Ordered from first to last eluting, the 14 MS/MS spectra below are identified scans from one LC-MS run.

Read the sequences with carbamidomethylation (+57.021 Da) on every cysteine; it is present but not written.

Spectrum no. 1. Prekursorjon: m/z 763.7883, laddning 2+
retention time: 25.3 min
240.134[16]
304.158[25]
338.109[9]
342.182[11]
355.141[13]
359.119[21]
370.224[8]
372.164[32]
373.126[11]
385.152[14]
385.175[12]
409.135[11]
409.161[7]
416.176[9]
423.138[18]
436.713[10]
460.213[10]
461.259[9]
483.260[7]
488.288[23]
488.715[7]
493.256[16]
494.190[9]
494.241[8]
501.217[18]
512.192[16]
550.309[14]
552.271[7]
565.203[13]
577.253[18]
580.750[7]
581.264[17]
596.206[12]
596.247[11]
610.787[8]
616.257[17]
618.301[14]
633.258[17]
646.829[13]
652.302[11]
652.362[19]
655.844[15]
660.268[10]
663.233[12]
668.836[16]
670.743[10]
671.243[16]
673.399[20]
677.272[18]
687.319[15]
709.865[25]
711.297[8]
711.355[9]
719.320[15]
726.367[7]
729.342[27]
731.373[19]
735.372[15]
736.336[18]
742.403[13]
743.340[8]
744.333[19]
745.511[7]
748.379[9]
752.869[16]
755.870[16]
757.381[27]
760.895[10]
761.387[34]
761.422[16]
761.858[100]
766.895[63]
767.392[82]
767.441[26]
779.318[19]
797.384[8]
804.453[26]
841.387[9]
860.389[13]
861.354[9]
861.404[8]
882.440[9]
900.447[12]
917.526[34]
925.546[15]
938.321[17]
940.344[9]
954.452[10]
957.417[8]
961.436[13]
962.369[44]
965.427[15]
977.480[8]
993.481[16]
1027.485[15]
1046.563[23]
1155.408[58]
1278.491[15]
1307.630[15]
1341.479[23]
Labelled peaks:
304.158	y2
677.272	y5
1155.408	y9
1341.479	y10
671.243	y10(2+)
372.164	b3
501.217	b4
962.369	y8-64
355.141	b3-17
Proposed peptide: NAWESM(ox)DEEDER
How sure: very likely, 90%

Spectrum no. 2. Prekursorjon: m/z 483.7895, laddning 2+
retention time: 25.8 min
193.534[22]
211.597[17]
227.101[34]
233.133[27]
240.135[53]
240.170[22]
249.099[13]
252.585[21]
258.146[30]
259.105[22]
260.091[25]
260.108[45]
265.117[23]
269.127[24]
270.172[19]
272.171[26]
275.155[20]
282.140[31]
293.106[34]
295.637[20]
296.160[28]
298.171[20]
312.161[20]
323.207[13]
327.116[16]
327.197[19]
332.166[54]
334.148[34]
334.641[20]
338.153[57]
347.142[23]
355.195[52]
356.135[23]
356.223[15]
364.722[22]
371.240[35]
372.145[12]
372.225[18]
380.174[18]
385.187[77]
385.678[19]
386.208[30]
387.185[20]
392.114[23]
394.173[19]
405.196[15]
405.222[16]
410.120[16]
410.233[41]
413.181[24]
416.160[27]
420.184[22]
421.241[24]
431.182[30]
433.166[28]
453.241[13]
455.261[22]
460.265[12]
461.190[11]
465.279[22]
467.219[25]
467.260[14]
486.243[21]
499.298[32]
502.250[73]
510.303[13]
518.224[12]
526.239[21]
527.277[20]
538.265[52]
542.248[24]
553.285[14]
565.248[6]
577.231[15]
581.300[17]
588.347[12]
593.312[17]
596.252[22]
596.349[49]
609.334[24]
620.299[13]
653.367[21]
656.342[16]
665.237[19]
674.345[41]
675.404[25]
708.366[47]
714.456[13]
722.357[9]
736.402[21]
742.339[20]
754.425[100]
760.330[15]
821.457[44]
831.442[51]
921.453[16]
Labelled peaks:
272.171	y2
371.240	y3
499.298	y4
653.367	y6
327.197	y6(2+)
754.425	y7
596.349	b6
736.402	y7-18
Proposed peptide: LVTGPQVPR
How sure: very likely, 90%

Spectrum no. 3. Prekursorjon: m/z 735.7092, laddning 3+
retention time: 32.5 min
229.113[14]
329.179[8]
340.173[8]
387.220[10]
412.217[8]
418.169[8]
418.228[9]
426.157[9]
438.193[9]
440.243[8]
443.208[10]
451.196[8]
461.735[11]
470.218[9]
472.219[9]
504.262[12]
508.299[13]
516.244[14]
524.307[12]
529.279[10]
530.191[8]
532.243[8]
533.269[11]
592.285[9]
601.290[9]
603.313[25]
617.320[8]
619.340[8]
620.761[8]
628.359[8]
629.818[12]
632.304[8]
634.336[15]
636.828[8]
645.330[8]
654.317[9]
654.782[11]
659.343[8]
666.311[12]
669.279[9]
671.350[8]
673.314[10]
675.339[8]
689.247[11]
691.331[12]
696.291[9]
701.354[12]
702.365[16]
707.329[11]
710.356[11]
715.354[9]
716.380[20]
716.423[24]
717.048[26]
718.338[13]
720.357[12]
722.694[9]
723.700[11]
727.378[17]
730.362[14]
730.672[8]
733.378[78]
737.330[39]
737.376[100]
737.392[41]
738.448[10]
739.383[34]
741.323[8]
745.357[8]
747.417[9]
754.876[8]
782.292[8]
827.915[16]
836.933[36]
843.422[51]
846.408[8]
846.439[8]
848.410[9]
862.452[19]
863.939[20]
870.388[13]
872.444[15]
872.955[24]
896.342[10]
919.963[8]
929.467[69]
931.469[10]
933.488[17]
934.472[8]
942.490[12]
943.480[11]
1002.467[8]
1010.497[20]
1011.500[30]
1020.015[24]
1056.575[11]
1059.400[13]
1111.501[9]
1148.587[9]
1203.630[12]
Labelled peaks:
634.336	y6
747.417	y7
862.452	y8
933.488	y9
1148.587	y11
836.933	y16(2+)
872.444	y17(2+)
533.269	b5
929.467	b9
529.279	b10(2+)
636.828	b12(2+)
617.320	y6-17
629.818	y12-18(2+)
827.915	y16-18(2+)
863.939	y17-17(2+)
516.244	b5-17
701.354	b7-17
Proposed peptide: ALYNAGKPNQQSADLSIDTAK
How sure: very likely, 90%

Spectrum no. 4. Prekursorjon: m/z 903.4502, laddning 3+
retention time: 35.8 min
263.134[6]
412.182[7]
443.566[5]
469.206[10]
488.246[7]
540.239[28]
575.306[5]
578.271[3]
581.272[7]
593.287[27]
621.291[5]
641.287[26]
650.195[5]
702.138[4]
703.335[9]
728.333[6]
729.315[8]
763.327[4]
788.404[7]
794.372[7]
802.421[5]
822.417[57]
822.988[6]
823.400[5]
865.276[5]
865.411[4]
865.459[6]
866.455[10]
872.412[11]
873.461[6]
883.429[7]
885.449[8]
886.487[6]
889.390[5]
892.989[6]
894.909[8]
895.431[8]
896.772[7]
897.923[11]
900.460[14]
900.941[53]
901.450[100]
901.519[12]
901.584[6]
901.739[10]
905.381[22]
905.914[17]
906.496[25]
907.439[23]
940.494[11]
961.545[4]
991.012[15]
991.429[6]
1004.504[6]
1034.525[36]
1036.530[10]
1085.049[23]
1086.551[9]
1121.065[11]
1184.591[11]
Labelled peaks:
865.459	y7
940.494	y18(2+)
991.012	y19(2+)
1034.525	y20(2+)
1085.049	y21(2+)
1184.591	y23(2+)
822.417	y24(3+)
469.206	b5
540.239	b6
641.287	b7
728.333	b8
412.182	internal-DPQA
Proposed peptide: AGDPQATSTASNSGVSVGQKPFVPSYR
How sure: very likely, 90%

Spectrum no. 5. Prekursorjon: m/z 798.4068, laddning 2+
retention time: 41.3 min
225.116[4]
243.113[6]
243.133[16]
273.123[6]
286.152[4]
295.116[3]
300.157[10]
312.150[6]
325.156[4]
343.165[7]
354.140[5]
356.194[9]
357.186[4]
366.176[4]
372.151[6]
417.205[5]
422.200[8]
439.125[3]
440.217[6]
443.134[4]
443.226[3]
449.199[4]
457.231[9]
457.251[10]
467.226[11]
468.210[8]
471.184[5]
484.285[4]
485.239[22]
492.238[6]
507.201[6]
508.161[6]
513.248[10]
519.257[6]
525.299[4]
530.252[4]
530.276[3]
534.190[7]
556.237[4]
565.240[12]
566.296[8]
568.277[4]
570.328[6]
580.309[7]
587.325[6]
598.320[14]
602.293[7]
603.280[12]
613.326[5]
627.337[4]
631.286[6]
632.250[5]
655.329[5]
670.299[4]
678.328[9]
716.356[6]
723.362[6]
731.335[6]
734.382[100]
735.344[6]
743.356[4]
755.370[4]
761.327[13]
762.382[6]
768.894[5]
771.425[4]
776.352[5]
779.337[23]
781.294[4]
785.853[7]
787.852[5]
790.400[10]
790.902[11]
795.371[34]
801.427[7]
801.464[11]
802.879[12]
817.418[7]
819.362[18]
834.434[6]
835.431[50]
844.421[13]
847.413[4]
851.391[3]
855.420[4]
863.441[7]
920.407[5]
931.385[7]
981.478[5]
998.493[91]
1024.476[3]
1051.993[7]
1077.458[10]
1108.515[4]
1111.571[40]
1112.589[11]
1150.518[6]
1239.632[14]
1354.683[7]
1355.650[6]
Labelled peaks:
566.296	y4
734.382	y6
835.431	y7
998.493	y8
1111.571	y9
1239.632	y10
243.133	b2
300.157	b3
485.239	b5
598.320	b6
286.152	y2-18
817.418	y7-18
981.478	y8-17
467.226	b5-18
468.210	b5-17
580.309	b6-18
844.421	b8-18
570.328	a6
356.194	internal-GGQL
372.151	internal-EGGQ
Proposed peptide: LEGGQLYTPAYVER
How sure: near certain, 99%

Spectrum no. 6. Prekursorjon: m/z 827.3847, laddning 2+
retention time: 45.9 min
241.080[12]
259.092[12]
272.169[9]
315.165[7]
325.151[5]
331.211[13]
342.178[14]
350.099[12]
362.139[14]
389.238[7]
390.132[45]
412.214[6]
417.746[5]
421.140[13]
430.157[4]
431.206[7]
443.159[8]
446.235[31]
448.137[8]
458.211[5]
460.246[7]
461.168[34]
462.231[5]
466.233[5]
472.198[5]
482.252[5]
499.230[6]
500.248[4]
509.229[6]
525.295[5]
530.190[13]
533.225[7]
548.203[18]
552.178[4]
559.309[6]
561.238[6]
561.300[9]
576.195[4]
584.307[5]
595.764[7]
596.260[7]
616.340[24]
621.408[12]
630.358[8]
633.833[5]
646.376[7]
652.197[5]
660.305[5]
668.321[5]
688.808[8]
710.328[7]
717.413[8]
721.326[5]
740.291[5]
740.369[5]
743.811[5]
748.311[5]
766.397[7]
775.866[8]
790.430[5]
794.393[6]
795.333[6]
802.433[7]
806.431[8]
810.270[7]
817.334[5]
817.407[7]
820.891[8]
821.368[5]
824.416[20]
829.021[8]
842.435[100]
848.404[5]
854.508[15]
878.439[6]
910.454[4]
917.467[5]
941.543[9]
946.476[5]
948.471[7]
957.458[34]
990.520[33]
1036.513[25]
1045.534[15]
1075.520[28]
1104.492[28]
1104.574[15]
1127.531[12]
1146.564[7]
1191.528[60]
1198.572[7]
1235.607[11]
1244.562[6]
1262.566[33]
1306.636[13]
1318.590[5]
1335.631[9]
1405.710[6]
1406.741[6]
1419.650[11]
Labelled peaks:
389.238	y3
646.376	y6
717.413	y7
946.476	y9
1075.520	y10
1146.564	y11
1419.650	y14
710.328	y14(2+)
1244.562	y12-17
Proposed peptide: SFGTDAENDAGSILEK
How sure: very likely, 90%

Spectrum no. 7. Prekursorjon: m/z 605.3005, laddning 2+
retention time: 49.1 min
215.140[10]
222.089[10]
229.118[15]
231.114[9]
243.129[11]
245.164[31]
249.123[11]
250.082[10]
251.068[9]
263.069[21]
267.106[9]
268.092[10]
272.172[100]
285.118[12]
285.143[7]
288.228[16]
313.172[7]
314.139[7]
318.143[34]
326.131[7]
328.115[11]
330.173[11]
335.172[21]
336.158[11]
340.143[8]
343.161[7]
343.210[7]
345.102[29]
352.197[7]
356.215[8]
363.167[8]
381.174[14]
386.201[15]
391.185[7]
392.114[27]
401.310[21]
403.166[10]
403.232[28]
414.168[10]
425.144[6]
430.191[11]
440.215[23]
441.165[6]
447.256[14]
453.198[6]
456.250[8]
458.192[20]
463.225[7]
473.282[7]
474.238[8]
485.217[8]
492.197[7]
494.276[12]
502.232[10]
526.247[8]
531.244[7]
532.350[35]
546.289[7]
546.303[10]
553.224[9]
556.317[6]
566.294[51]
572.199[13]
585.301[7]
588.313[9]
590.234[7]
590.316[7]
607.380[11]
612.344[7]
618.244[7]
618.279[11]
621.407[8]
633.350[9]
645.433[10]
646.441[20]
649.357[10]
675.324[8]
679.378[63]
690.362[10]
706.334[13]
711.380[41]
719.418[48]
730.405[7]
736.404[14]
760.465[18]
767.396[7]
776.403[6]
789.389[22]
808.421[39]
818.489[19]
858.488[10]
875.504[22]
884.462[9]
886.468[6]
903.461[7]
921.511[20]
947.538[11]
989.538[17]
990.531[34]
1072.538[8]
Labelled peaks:
719.418	y6
818.489	y7
947.538	y8
263.069	b2
392.114	b3
328.115	b3-64
Proposed peptide: M(ox)DEVIGNFLR
How sure: very likely, 90%

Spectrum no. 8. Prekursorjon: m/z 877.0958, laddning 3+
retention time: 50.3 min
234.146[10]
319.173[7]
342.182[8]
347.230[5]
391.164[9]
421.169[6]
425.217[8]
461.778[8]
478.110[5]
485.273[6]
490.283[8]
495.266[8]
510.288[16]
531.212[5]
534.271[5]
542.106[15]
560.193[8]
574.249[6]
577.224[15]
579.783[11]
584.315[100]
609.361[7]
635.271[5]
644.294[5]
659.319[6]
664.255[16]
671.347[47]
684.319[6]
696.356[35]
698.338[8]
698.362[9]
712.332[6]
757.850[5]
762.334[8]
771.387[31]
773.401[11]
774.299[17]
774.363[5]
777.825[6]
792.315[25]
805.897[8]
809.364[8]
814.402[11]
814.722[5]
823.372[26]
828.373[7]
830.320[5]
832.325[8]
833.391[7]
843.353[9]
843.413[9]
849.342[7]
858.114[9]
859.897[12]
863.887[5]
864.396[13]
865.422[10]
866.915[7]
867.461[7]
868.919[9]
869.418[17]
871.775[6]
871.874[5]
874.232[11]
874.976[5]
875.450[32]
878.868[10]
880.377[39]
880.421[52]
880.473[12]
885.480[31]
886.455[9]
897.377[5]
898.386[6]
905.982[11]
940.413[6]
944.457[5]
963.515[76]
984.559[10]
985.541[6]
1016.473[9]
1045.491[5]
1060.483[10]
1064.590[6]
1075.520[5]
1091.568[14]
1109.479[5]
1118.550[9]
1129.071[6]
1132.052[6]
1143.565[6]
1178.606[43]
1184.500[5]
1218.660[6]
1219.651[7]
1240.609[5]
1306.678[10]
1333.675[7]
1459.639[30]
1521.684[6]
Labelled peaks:
319.173	y3
584.315	y6
671.347	y7
885.480	y9
984.559	y10
814.402	b7
1016.473	b9
579.783	b11(2+)
1459.639	b14
823.372	b15(2+)
867.461	y9-18
863.887	b16-18(2+)
864.396	b16-17(2+)
Proposed peptide: RIEENTAAMAAADDWVLTSPPAGSR
How sure: very likely, 90%
Further peaks fit a co-eluting peptide: ADDFQSQGPIGEYLSK, 2+, precursor 877.91. Ions: y2 234.146, y3 347.230, b5 577.224, b6 664.255, y6 696.356, b7 792.315, b8 849.342, y9 963.515, y10 1091.568, y11 1178.606, b14 1521.684

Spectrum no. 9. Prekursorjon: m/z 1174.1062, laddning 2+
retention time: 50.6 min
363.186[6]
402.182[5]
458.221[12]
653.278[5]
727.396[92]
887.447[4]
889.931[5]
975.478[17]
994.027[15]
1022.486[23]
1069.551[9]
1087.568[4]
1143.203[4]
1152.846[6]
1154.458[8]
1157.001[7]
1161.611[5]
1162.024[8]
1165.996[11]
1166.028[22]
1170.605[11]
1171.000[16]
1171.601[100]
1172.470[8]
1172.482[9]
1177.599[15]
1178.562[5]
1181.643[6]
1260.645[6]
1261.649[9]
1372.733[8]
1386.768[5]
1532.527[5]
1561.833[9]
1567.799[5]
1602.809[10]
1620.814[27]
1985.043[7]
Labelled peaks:
363.186	y3
727.396	y7
975.478	y9
1260.645	y12
1561.833	y15
994.027	y20(2+)
458.221	b5
887.447	b10
1087.568	b12
1372.733	b15
1620.814	b17
1985.043	b21
1069.551	b12-18
1602.809	b17-18
1261.649	y12+i
Proposed peptide: SSSVPASGLTTVSVVTM(ox)PPGLSEK
How sure: very likely, 90%

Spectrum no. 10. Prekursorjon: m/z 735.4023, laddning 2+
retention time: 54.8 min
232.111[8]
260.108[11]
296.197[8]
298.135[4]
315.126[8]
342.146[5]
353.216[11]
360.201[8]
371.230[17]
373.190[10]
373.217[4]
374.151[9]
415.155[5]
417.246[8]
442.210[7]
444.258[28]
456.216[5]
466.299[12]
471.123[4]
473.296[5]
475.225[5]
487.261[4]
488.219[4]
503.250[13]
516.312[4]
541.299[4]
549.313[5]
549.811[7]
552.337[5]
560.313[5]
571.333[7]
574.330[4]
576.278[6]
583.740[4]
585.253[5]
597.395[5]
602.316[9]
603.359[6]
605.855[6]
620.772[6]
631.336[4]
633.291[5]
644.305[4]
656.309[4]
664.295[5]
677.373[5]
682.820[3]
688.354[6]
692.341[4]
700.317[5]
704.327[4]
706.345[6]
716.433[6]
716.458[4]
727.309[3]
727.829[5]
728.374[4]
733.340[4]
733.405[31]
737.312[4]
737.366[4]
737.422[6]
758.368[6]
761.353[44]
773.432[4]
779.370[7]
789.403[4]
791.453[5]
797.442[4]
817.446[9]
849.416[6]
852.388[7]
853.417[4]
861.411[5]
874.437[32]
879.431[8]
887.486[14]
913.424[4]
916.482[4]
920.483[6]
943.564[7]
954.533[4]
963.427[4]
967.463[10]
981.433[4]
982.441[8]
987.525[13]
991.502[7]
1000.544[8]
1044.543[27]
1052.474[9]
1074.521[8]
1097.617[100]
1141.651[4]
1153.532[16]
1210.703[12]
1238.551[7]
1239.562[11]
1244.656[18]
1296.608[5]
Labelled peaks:
887.486	y8
1097.617	y10
549.313	y10(2+)
1210.703	y11
605.855	y11(2+)
260.108	b2
373.190	b3
728.374	y6-17
232.111	a2
549.811	y10(2+)+i
Proposed peptide: CVIPLAACISPIR
How sure: very likely, 90%
Further peaks fit a co-eluting peptide: TMWAEFEWENK, 2+, precursor 735.82. Ions: y4 576.278, y6 852.388, y7 981.433, y8 1052.474, y9 1238.551

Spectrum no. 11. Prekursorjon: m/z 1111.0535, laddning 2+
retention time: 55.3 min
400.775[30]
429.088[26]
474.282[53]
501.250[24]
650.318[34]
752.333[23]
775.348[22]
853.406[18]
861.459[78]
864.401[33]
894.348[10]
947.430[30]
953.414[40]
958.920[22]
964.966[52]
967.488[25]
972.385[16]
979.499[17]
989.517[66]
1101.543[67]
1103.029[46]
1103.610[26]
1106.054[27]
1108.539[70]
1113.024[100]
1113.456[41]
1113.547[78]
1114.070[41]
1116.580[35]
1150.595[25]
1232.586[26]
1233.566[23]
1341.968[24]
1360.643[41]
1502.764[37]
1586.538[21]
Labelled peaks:
474.282	y3
861.459	y7
989.517	y8
1502.764	y13
967.488	y17(2+)
1232.586	b12
1360.643	b13
Proposed peptide: TSVTGSWSQNAIQTTNAWLR
How sure: very likely, 90%

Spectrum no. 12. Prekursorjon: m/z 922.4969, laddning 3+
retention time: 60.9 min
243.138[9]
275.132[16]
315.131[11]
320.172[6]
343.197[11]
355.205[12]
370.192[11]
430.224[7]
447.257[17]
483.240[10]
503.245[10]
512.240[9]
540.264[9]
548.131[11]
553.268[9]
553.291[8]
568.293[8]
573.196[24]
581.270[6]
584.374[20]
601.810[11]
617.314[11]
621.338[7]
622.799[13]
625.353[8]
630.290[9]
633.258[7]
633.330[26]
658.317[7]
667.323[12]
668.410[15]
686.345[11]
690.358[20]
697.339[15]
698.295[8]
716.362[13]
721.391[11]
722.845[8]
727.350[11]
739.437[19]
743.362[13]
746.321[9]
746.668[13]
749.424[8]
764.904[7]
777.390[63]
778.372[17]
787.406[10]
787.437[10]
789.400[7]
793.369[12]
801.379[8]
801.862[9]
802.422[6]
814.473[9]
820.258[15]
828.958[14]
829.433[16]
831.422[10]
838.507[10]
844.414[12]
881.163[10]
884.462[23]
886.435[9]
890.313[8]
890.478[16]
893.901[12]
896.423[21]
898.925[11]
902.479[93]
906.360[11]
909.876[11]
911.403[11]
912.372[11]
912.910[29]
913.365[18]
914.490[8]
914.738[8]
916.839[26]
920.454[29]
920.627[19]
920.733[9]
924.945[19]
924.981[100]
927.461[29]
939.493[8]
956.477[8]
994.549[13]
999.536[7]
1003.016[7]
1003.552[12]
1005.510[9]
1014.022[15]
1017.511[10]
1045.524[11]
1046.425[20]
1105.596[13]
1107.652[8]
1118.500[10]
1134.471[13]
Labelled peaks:
355.205	y3
668.410	y6
739.437	y7
838.507	y8
999.536	y19(2+)
1105.596	y21(2+)
243.138	b2
994.549	b9
1107.652	b10
721.391	b13(2+)
764.904	b14(2+)
1014.022	b19(2+)
1005.510	b19-17(2+)
343.197	a3
916.839	prec-17(3+)
Proposed peptide: ELQGKPDLIIGNYSDGNLVASLLAHK
How sure: very likely, 90%

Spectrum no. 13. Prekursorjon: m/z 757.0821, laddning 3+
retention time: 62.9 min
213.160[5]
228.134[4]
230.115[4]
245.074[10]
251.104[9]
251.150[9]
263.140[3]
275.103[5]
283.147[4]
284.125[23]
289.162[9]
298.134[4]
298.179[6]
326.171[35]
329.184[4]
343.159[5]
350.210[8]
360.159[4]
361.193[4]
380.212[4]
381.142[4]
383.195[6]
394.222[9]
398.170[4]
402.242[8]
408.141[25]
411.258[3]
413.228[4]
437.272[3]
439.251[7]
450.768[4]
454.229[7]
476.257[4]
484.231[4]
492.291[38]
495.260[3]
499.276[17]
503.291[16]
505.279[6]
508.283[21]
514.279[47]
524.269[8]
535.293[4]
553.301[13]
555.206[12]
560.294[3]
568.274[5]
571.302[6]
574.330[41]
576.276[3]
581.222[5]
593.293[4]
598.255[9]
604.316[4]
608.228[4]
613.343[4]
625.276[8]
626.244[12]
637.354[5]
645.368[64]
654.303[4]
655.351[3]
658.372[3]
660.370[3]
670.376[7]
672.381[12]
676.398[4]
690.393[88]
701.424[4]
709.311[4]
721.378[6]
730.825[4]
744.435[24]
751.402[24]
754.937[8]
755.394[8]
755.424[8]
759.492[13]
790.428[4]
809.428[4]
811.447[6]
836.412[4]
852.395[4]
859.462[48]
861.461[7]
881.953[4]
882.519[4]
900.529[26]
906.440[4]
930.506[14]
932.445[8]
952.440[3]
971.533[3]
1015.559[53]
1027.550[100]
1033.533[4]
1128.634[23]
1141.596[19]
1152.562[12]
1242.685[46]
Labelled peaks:
289.162	y2
402.242	y3
503.291	y4
574.330	y5
645.368	y6
744.435	y7
859.462	y8
930.506	y9
1027.550	y10
514.279	y10(2+)
1141.596	y11
571.302	y11(2+)
790.428	y15(2+)
251.150	b2
492.291	b4
690.393	b6
394.222	b7(2+)
900.529	b8
450.768	b8(2+)
1015.559	b9
508.283	b9(2+)
1128.634	b10
1242.685	b11
670.376	b12(2+)
505.279	y10-18(2+)
361.193	b3-18
672.381	b6-18
882.519	b8-18
499.276	b9-18(2+)
751.402	prec-17(3+)
228.134	internal-IN
284.125	internal-PAD
326.171	internal-PID
329.184	internal-TLN
343.159	internal-DIN
383.195	internal-PADV
398.170	internal-NPAD
439.251	internal-PIDI
454.229	internal-PADVA
524.269	internal-PTPID
553.301	internal-PIDIN
637.354	internal-PTPIDI
Proposed peptide: HLQLPTPIDINPADVAATLNR
How sure: near certain, 99%

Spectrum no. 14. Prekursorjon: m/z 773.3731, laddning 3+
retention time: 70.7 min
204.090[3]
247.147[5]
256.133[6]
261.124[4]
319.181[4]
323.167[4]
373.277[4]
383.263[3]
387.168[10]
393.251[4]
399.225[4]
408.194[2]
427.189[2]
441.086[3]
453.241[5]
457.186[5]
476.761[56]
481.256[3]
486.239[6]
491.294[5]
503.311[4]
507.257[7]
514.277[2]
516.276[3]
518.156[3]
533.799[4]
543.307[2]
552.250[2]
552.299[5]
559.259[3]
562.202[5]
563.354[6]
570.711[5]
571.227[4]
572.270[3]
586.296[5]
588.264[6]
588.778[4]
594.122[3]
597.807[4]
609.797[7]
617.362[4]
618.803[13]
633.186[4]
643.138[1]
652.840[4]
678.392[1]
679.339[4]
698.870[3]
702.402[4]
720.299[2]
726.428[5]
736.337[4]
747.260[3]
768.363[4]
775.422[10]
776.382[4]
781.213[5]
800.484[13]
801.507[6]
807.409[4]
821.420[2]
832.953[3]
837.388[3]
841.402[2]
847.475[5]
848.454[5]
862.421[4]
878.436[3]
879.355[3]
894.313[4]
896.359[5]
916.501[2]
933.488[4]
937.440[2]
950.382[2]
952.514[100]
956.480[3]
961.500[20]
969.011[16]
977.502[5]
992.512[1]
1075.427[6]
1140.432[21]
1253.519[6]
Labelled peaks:
393.251	y3
563.354	y5
726.428	y6
952.514	y8
476.761	y8(2+)
247.147	b2
507.257	b4
736.337	b6
896.359	b7
1140.432	b9
1253.519	b10
879.355	b7-17
261.124	internal-IM(ox)
408.194	internal-FIM(ox)
Proposed peptide: VFIM(ox)DNCEDIIPEYLGFVK
How sure: near certain, 99%

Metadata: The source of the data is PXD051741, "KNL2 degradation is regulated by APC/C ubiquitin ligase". Sample source (organism): Arabidopsis thaliana. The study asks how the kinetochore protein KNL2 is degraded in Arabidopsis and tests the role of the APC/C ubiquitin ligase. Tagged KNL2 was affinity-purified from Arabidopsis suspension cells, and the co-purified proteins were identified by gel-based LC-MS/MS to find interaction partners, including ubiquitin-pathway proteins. The sample: extract: IgG bead affinity purification, in-gel tryptic digest. The proteins were cleaved with trypsin. Analysis was carried out on maXis.